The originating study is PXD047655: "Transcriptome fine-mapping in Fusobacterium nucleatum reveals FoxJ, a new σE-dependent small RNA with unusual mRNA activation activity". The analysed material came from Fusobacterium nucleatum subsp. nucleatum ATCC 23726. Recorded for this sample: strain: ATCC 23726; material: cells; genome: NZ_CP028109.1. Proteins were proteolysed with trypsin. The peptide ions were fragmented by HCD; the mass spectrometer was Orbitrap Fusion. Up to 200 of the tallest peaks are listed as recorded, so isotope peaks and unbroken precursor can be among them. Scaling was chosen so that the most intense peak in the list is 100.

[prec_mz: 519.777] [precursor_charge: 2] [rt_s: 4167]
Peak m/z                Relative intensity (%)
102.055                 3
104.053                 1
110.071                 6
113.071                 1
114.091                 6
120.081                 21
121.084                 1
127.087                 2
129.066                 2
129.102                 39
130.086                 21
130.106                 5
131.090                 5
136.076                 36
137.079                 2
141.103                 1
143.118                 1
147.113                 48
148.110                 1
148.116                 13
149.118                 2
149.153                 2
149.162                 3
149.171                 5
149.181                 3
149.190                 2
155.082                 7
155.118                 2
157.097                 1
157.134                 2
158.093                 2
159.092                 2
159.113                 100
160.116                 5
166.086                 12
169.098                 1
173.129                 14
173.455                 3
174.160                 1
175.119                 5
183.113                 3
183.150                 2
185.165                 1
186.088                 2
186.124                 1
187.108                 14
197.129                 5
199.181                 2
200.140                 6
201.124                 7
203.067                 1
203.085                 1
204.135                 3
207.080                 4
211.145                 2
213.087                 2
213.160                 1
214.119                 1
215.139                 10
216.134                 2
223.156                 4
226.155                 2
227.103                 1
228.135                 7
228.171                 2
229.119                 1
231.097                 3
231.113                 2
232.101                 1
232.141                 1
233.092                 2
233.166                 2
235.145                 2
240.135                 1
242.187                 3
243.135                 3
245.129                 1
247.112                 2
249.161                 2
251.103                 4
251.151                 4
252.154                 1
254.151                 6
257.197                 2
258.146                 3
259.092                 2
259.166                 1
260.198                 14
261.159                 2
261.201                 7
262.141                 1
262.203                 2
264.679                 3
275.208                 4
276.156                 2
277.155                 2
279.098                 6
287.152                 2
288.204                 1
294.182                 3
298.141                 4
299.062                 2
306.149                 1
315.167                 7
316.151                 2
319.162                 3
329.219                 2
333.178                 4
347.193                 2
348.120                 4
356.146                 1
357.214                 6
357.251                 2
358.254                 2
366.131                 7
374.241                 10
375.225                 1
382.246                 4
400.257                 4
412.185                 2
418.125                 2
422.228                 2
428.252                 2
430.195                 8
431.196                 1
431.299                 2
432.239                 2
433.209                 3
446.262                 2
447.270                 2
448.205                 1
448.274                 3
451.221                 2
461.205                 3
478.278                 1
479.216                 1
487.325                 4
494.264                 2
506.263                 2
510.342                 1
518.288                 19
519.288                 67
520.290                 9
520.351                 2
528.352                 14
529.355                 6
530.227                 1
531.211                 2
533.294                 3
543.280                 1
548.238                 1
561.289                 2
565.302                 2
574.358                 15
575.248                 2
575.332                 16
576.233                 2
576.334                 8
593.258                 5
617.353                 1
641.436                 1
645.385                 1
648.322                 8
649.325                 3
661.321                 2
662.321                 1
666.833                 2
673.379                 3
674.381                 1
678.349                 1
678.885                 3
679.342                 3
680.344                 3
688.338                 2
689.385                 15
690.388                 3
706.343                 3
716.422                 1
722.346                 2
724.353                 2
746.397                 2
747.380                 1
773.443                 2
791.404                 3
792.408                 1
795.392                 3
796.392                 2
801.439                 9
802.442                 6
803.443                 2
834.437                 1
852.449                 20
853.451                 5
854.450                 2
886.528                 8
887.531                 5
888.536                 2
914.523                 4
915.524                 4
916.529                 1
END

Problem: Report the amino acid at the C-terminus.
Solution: Lysine [K].

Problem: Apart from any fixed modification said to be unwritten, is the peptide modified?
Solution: The answer is no.

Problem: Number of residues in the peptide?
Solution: 9 amino acid residues.

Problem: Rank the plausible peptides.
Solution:
- SVYDSLNIK | 0.99

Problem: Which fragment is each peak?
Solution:
159.113 a(2)
147.113 y(1)
129.102 y(1)-18
136.076 immonium Y
130.086 y(1)-17
852.449 y(7)
689.385 y(6)
574.358 y(5)
260.198 y(2)
173.129 internal SL-28
187.108 b(2)
148.116 y(1) M+1
374.241 y(3)
430.195 internal DSLN
366.131 internal YDS
315.167 internal SLN
201.124 internal SL
228.135 internal LN
279.098 internal YD
357.214 y(3)-17
200.140 internal LN-28
130.106 y(1)-18 M+1
853.451 y(7) M+1
160.116 a(2) M+1
131.090 y(1)-17 M+1
298.141 internal DSL-18
487.325 y(4)
348.120 internal YDS-18
251.103 internal YD-28
690.388 y(6) M+1
183.113 internal SL-18
242.187 y(2)-18
137.079 immonium Y M+1
428.252 internal SLNI
316.151 internal DSL
149.118 y(1) M+2
854.450 y(7) M+2
834.437 y(7)-18
431.196 internal DSLN M+1
203.067 internal DS
479.216 internal YDSL
169.098 b(2)-18
Probably co-isolated: FRQLAGAGLIPGVKK (3+, m/z 518.99): y(2) 275.208, y(4) 431.299, b(3) 432.239, y(5) 528.352, y(6) 641.436, b(6) 673.379, b(8) 801.439, b(9) 914.523